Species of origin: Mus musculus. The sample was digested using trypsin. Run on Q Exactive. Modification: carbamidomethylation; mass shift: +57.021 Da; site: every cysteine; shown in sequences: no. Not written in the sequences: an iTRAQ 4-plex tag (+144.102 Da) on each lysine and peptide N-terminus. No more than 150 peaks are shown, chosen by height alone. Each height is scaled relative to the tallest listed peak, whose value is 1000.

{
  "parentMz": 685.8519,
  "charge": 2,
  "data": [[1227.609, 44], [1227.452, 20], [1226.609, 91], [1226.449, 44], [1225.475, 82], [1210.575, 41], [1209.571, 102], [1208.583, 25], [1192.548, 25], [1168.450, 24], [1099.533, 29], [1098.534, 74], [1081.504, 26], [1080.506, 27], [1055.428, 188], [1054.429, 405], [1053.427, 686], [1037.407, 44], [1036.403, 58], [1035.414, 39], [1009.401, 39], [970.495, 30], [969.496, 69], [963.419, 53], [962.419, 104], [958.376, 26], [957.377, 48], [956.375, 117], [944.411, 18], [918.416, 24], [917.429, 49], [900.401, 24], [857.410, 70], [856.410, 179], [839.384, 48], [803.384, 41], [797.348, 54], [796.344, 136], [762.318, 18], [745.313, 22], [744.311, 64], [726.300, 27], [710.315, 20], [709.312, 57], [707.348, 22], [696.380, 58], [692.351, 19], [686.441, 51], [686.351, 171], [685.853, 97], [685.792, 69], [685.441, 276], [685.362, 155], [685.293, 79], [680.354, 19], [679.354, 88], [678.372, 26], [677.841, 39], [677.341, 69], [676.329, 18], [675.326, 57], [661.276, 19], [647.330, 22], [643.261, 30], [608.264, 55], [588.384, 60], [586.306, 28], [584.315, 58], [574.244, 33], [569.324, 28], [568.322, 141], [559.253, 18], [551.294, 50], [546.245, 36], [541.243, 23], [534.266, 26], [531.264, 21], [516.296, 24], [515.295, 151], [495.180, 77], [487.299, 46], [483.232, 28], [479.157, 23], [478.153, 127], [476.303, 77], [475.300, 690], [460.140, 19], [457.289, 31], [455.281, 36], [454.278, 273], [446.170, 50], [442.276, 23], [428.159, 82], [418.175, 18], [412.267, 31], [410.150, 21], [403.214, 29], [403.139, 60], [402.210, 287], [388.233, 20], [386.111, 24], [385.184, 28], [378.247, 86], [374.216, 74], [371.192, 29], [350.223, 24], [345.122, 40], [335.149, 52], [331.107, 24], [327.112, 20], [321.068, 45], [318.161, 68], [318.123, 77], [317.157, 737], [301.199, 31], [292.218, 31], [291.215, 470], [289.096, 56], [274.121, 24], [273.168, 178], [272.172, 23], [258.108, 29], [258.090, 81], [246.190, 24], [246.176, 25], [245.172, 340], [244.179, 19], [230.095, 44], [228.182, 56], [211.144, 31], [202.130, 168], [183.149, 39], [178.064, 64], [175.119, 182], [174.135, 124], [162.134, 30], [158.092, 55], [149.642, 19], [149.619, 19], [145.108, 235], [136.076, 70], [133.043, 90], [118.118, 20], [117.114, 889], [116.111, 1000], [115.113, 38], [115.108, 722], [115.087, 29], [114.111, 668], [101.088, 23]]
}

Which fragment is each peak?
mz,ion
291.215,y(1) +K
454.278,y(2) +Y
568.322,y(3) +N
696.380,y(4) +Q
856.410,y(5) +C
969.496,y(6) +I
1098.534,y(7) +E
273.168,b(1) +Q
402.210,b(2) +E
515.295,b(3) +I
675.326,b(4) +C
803.384,b(5) +Q
917.429,b(6) +N
551.294,y(3)-NH3
678.372,y(4)-H2O
679.354,y(4)-NH3
839.384,y(5)-NH3
385.184,b(2)-NH3
900.401,b(6)-NH3
245.172,a(1)
374.216,a(2)
487.299,a(3)
647.330,a(4)
677.341,p-NH3 2+
685.853,p 2+
403.139,internal CQN
133.043,immonium C(cam)
136.076,immonium Y
145.108,intact tag
114.111,reporter
115.108,reporter
115.113,reporter
116.111,reporter
117.114,reporter
118.118,reporter isotope
246.176,a(1) isotope
292.218,y(1) isotope
403.214,b(2) isotope
455.281,y(2) isotope
516.296,b(3) isotope
569.324,y(3) isotope
676.329,b(4) isotope
677.841,p-NH3 2+ isotope
680.354,y(4)-NH3 isotope
857.410,y(5) isotope
970.495,y(6) isotope
1099.533,y(7) isotope

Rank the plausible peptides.
QEICQNYK - high, 99%

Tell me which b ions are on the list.
b1, b2, b3, b4, b5 and b6.

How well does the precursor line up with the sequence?
Since the calculated m/z is 685.8525, the error works out to -0.8 ppm.

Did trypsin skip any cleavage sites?
No missed sites.